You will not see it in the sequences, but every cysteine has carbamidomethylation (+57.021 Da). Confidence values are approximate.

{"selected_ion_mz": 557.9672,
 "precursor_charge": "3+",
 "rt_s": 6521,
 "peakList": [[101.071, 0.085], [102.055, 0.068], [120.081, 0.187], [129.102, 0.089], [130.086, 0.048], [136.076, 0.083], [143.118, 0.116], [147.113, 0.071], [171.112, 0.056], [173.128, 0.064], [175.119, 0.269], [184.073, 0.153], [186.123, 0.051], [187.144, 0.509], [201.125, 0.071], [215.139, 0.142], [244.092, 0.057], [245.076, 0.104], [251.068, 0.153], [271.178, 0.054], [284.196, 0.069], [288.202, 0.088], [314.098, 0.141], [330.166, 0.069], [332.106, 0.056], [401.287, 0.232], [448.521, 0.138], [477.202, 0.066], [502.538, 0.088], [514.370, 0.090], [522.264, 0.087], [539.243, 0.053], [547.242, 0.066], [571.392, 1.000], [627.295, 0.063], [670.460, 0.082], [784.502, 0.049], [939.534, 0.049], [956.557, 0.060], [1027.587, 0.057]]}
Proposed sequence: TLDESVAGDNVGILLR
Reliability: very strong, 99%
PTMs: none
Elemental formula: C71H122N20O26
Error: -2.5 ppm
Share of listed intensity explained: 68%
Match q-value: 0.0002
Protein: Elongation factor Tu, chloroplastic (tufA, P56292)
Interpreted peaks:
m/z 102.055: Imm-E
m/z 143.118: int VA-CO
m/z 171.112: int VA
m/z 175.119: y1
m/z 187.144: a2
m/z 215.139: b2
m/z 244.092: int AGD
m/z 245.076: int DE
m/z 271.178: y2-NH3
m/z 284.196: int GIL
m/z 288.202: y2
m/z 314.098: int DES-H2O
m/z 330.166: b3
m/z 332.106: int DES
m/z 401.287: y3
m/z 514.370: y4
m/z 571.392: y5
m/z 627.295: b6-H2O
m/z 670.460: y6
m/z 784.502: y7
m/z 956.557: y9
m/z 1027.587: y10

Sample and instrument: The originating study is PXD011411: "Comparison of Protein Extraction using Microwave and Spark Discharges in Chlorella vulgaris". Taxon: Chlorella vulgaris. Recorded for this sample: material: whole cells; treatment: spark discharge; extract: pellet; time: directly processed. Cleavage enzyme: trypsin. MS instrument: Q Exactive | fragmentation: HCD.